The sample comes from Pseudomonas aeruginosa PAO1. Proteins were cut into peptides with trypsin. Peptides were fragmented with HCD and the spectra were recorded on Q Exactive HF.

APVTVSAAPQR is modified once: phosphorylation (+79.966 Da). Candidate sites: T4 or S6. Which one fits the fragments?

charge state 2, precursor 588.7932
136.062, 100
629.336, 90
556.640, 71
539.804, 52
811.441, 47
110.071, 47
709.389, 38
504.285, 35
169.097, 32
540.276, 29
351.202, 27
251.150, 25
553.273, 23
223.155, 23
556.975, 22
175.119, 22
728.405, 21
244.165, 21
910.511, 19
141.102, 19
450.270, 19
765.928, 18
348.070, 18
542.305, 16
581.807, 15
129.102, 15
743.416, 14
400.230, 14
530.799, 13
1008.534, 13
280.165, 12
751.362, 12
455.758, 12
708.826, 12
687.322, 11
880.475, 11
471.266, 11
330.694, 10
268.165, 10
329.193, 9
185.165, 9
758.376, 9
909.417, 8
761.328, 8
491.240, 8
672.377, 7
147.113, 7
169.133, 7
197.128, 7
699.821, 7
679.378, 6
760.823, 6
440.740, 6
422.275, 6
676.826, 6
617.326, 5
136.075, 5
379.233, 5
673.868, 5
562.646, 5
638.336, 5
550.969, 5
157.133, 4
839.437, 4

A fit to y6 at 629.336 and y7 at 728.405 is obtained with T4 and not with S6. The modification lies on T4, hence APVT[Phospho]VSAAPQR.

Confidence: 0.99
Labelled peaks:
m/z 141.102: a2
m/z 169.097: b2
m/z 169.133: int(PV-CO)
m/z 175.119: y1
m/z 197.128: int(PV)
m/z 268.165: b3
m/z 351.202: b4-H3PO4
m/z 400.230: y3
m/z 450.270: b5-H3PO4
m/z 455.758: y9-H3PO4++
m/z 471.266: y4
m/z 504.285: y10-H3PO4++
m/z 539.804: precursor-H3PO4++
m/z 542.305: y5
m/z 553.273: y10++
m/z 629.336: y6
m/z 679.378: b8-H3PO4
m/z 728.405: y7
m/z 811.441: y8-H3PO4
m/z 909.417: y8
m/z 910.511: y9-H3PO4